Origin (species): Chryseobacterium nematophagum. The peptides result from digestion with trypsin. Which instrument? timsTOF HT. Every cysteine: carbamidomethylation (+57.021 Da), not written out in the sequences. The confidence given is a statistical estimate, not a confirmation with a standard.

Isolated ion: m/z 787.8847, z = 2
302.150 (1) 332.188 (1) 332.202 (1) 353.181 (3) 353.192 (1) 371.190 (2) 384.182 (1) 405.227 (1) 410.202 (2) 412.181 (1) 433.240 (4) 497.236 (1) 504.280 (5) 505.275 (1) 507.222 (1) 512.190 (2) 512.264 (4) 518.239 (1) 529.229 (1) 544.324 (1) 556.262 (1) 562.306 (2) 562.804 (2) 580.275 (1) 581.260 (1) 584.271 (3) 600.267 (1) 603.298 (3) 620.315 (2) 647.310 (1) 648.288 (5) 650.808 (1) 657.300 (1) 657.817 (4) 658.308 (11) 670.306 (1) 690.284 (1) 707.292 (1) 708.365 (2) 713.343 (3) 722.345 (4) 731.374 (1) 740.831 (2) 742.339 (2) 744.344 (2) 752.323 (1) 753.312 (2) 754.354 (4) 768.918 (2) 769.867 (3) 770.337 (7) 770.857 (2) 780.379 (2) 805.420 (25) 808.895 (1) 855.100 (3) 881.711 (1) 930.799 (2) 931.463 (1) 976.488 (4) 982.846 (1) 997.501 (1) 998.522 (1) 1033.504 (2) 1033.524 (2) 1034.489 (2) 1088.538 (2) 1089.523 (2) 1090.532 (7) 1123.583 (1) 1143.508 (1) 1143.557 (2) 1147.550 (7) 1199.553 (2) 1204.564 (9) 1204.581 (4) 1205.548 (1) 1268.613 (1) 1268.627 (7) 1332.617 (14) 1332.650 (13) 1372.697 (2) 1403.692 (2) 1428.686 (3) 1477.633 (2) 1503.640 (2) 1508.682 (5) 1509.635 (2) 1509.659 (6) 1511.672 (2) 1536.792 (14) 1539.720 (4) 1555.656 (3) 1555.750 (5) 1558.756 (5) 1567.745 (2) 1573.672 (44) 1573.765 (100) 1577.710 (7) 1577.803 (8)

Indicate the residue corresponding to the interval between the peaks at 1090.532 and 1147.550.
The gap comes to 57.018. The residue that fits is glycine (G), residue mass 57.021.

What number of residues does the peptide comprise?
Residues: 18.

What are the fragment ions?
302.150 (int PGF), 332.188 (y4), 353.181 (b3-H2O), 371.190 (b3), 410.202 (b4-H2O), 433.240 (y5), 504.280 (y6), 581.260 (b7-H2O), 657.817 (y16-H2O 2+), 658.308 (y16-NH3 2+), 708.365 (y8), 752.323 (b9-H2O), 753.312 (b9-NH3), 770.337 (b9), 805.420 (y9), 976.488 (y11), 1033.504 (y12), 1090.532 (y13), 1147.550 (y14), 1204.564 (y15), 1332.617 (y16), 1428.686 (y17-NH3)

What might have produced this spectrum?
* EIQGGGGGNPGFATAGGK (99%)

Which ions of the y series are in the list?
y4, y5, y6, y8, y9, y11, y12, y13, y14, y15 and y16.

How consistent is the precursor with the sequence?
The calculated m/z comes out at 787.8815, for an error of +4.0 ppm.